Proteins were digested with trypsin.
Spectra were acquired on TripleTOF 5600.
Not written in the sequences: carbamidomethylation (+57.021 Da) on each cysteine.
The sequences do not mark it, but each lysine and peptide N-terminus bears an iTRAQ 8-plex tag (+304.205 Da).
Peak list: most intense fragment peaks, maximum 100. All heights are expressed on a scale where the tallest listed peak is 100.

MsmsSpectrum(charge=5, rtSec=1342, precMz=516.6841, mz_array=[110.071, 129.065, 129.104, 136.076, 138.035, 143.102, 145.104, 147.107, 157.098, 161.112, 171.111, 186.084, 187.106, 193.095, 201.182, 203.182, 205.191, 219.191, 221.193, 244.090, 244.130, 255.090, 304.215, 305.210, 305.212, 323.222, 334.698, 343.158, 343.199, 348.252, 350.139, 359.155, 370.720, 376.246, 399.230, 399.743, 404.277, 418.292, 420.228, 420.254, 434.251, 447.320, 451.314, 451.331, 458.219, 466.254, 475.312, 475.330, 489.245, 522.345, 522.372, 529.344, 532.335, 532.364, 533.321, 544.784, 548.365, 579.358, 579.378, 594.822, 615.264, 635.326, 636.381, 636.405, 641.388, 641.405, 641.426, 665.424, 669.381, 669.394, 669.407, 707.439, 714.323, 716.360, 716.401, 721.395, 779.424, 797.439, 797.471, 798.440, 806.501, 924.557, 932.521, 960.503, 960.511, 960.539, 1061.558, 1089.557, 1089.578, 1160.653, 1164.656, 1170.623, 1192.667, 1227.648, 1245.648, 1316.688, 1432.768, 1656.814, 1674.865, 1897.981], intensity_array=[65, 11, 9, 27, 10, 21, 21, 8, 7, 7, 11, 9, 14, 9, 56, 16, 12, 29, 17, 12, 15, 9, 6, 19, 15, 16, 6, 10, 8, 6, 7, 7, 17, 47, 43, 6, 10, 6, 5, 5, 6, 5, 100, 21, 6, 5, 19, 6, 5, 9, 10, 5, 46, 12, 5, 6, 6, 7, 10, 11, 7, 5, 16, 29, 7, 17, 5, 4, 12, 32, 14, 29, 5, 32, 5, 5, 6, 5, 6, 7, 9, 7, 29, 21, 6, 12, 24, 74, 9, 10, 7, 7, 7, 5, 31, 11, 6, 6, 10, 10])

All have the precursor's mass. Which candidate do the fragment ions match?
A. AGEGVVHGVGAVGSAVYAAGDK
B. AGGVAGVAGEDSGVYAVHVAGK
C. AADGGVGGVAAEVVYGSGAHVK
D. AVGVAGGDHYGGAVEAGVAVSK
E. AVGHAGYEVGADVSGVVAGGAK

Selected: E, AVGHAGYEVGADVSGVVAGGAK. b and y ions matched in the spectrum: 3 for A, 4 for B, 2 for C, 4 for D and 20 for E.

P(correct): 99%
Marked peaks: imm(H) (110.071) | internal AG (129.065) | imm(Y) (136.076) | internal VG (157.098) | internal VA (171.111) | internal VS (187.106) | internal GAD (244.090) | internal VSG (244.130) | whole tag (305.212) | internal VGAD (343.158) | internal VSGV (343.199) | a1 (348.252) | internal DVSG (359.155) | b5 2+ (370.720) | b1 (376.246) | b6 2+ (399.230) | a2 (447.320) | y1 (451.314) | b2 (475.312) | y2 (522.345) | b3 (532.335) | y3 (579.378) | b9 2+ (594.822) | y4 (636.405) | a4 (641.405) | b4 (669.394) | y5 (707.439) | b12 2+ (716.360) | b6 (797.471) | y6 (806.501) | a7 (932.521) | b7 (960.511) | a8 (1061.558) | b8 (1089.557) | b9-H2O (1170.623) | b10-H2O (1227.648) | b10 (1245.648) | b11 (1316.688) | b15-H2O (1656.814) | b15 (1674.865)